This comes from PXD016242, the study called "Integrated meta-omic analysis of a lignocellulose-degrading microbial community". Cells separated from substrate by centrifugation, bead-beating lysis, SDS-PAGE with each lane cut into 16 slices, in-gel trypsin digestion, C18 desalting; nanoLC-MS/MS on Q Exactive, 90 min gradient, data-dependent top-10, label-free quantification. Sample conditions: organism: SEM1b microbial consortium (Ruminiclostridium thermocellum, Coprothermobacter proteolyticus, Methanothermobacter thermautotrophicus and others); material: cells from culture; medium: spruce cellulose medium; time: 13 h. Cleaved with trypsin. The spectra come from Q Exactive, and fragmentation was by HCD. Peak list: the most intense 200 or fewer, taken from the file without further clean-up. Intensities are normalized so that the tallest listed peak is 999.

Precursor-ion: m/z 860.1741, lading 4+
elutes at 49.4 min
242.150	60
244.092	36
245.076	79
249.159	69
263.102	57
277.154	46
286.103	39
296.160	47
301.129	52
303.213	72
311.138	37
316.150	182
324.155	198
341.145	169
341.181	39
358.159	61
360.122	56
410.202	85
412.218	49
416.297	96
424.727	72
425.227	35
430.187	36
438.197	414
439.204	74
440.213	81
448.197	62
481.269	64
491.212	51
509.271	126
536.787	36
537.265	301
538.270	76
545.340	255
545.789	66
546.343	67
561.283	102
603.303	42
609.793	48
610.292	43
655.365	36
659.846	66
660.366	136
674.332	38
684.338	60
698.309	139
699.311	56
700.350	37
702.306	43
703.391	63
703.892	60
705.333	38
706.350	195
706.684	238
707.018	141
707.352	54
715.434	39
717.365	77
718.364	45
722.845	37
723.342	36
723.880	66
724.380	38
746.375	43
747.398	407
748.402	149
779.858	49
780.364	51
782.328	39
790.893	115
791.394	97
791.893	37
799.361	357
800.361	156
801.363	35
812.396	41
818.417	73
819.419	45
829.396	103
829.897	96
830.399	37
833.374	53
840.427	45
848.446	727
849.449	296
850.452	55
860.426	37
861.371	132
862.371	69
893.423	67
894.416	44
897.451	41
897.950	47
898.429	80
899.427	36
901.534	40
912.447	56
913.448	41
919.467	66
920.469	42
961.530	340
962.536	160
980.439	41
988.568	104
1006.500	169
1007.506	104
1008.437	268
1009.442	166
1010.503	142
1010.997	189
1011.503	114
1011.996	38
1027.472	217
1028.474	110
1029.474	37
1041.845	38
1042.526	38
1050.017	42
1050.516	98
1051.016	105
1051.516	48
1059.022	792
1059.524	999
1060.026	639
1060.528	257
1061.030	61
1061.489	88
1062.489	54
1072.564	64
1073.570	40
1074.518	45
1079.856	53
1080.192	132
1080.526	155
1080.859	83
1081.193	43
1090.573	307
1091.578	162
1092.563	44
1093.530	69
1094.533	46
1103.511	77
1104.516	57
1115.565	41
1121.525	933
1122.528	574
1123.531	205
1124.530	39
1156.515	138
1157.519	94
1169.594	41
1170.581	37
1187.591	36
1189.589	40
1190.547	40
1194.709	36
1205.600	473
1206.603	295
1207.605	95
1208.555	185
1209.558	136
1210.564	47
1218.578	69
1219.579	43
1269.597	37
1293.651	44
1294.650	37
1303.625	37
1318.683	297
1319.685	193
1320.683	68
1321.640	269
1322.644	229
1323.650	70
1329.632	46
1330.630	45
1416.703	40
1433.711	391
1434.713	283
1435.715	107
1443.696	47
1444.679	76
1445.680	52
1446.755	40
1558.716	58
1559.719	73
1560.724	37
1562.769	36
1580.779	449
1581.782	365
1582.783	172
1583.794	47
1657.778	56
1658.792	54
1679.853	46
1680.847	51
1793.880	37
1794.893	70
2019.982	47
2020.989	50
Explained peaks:
244.092: internal EN
245.076: internal DE
263.102: internal FD
301.129: internal HY
303.213: y2
311.138: internal YF
316.150: b3
324.155: internal PPE
341.145: internal PEN
358.159: internal LDE
416.297: y3
424.727: y7 2+
425.227: y7 2+ isotope
438.197: internal PPEN
439.204: internal PPEN isotope
440.213: internal PENV
448.197: internal HYF
481.269: y8 2+
491.212: internal FDLD
536.787: y9-H2O 2+
537.265: internal PPENV
538.270: internal PPENV isotope
545.340: y4
545.789: y9 2+
546.343: y4 isotope
561.283: internal HYFL
603.303: y10 2+
659.846: y11 2+
660.366: y5
684.338: internal PPENVF
702.306: internal PENVFD
706.350: y18 3+
706.684: y18 3+ isotope
707.018: y18 3+ 2nd isotope
707.352: y18 3+ 3rd isotope
717.365: y12 2+
747.398: y6
748.402: y6 isotope
790.893: y13 2+
791.394: y13 2+ isotope
791.893: y13 2+ 2nd isotope
840.427: y14 2+
848.446: y7
849.449: y7 isotope
850.452: y7 2nd isotope
897.451: y15 2+
897.950: y15 2+ isotope
898.429: b9
899.427: b9 isotope
961.530: y8
962.536: y8 isotope
1010.503: y17 2+
1010.997: y17 2+ isotope
1011.503: y17 2+ 2nd isotope
1011.996: y17 2+ 3rd isotope
1050.017: y18-H2O 2+
1050.516: y18-NH3 2+
1051.016: y18-NH3 2+ isotope
1051.516: y18-NH3 2+ 2nd isotope
1059.022: y18 2+
1059.524: y18 2+ isotope
1060.026: y18 2+ 2nd isotope
1060.528: y18 2+ 3rd isotope
1061.489: b10
1062.489: b10 isotope
1072.564: y9-H2O
1073.570: y9-H2O isotope
1079.856: y28 3+
1080.192: y28 3+ isotope
1080.526: y28 3+ 2nd isotope
1080.859: y28 3+ 3rd isotope
1090.573: y9
1091.578: y9 isotope
1115.565: y19 2+
1187.591: y10-H2O
1190.547: b11-H2O
1205.600: y10
1206.603: y10 isotope
1207.605: y10 2nd isotope
1208.555: b11
1209.558: b11 isotope
1210.564: b11 2nd isotope
1293.651: a12
1294.650: a12 isotope
1303.625: b12-H2O
1318.683: y11
1319.685: y11 isotope
1320.683: y11 2nd isotope
1321.640: b12
1322.644: b12 isotope
1323.650: b12 2nd isotope
1433.711: y12
1434.713: y12 isotope
1435.715: y12 2nd isotope
1559.719: b28-NH3 2+
1562.769: y13-H2O
1580.779: y13
1581.782: y13 isotope
1582.783: y13 2nd isotope
1583.794: y13 3rd isotope
1679.853: y14
1680.847: y14 isotope
1793.880: y15
1794.893: y15 isotope
2019.982: y17
2020.989: y17 isotope
Hits: {"SIDSTTGVHYFLPPENVFDLDELTSDEIKR": "99%"}
PTMs: none
Chemical formula: C153H233N37O53
Calculated mass: 3436.6674 Da
Precursor error: -0.0 ppm
Bond coverage: 21 of 29
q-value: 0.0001
Protein: TadZ-like receiver domain-containing protein (Cthe_1340, A3DF43)
Residues: 205-234
Protein's organism: Acetivibrio thermocellus
Stretches of unproven order: S1-I2, S4-H9, P14-E15, K29-R30